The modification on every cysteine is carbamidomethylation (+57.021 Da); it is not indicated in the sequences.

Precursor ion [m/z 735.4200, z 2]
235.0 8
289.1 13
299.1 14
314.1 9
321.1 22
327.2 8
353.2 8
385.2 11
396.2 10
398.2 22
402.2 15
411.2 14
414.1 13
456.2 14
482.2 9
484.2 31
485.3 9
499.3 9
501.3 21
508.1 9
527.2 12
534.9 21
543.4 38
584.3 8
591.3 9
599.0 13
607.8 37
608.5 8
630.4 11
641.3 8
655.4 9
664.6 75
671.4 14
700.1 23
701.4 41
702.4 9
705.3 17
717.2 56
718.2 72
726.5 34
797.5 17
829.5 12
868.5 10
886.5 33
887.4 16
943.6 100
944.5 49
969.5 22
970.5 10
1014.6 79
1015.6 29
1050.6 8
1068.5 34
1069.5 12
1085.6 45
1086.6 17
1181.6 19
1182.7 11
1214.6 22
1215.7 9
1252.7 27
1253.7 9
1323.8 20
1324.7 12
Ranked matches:
* AAIEAAGGKAEVLAAK (very strong)
Chemical formula: C64H112N18O21; Monoisotopic mass: 1468.8249 Da; Precursor error: +0.3 ppm; Intensity explained: 70%; Backbone bonds with an ion: 15 of 15; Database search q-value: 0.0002; From protein: Large ribosomal subunit protein uL15/eL18 domain-containing protein (CHLRE_14g612450v5, A0A2K3CXF2); Protein's organism: Chlamydomonas reinhardtii; Neutral mass: 1468.825 Da
Assigned peaks: y10 943.6, y11 1014.6, y14++ 664.6, y10 M+1 944.5, y12 1085.6, y7 701.4, y12++ 543.4, y13++ 607.8, parent-H2O++ 726.5, b12 1068.5, y9 886.5, y11 M+1 1015.6, b14 1252.7, y15++ 700.1, b11 969.5, y13 1214.6, y5 501.3, b15 1323.8, b13 1181.6, y12 M+1 1086.6, y9 M+1 887.4, y4 402.2, b5 456.2, y3 289.1, b6 527.2, y8 829.5, b12 M+1 1069.5, b15 M+1 1324.7, b4 385.2, b13 M+1 1182.7, y6 630.4, y9-H2O 868.5, b11 M+1 970.5, b13++ 591.3, b14 M+1 1253.7, y13 M+1 1215.7, y7 M+1 702.4, b8 641.3, b7 584.3, b12-H2O 1050.6

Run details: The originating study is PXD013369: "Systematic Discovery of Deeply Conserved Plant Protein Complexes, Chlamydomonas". Material from Chlamydomonas reinhardtii was analysed. Recorded for this sample: run type: fraction series; strain: UTEX 2337 (cell wall-less); material: whole cells; extract: nuclear extract (CelLytic PN kit); method: size exclusion fractionation (BioSep-SEC-s4000), Orbitrap Fusion; fraction: 14. The sample was digested using trypsin. MS2 resolution: low (0.5 m/z tolerance).